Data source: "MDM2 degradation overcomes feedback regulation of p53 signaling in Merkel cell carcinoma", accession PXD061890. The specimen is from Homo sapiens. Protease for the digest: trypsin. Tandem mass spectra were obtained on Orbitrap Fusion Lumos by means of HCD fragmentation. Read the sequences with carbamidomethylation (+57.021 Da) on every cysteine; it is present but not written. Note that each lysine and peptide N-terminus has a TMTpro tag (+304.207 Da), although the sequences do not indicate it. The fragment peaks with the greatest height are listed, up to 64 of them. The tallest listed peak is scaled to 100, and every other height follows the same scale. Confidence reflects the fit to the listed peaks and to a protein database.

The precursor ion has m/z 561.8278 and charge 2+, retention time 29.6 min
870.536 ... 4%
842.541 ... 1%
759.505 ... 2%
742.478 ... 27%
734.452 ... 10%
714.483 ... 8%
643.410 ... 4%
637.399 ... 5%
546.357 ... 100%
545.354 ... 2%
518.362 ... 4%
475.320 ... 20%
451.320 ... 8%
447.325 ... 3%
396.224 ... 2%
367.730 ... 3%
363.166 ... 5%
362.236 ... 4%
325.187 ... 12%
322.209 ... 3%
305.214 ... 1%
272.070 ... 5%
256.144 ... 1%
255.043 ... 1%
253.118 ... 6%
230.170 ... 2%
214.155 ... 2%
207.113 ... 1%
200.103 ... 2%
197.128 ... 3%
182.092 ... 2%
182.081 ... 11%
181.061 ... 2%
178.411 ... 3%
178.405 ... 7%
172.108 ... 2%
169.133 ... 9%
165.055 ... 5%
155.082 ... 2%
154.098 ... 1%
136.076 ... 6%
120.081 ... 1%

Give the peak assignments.
182.081	y1 +Y
253.118	y2 +A
362.236	b1 +G
475.320	b2 +L
546.357	b3 +A
643.410	b4 +P
742.478	b5 +V
870.536	b6 +Q
363.166	y3-H2O
447.325	a2
518.362	a3
714.483	a5
842.541	a6
169.133	int. PV-CO
172.108	int. QA-CO
197.128	int. PV
200.103	int. QA
325.187	int. PVQ
396.224	int. APVQ
136.076	imm(Y)
305.214	cleaved tag

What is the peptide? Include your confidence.
GLAPVQAY 99%

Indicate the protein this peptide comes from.
Pyruvate carboxylase, mitochondrial (PC, P11498), residues 89 to 96.

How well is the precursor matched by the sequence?
With a calculated m/z of 561.8276, the error comes to +0.4 ppm.

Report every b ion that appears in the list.
b1, b2, b3, b4, b5 and b6.

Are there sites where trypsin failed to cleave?
No missed sites.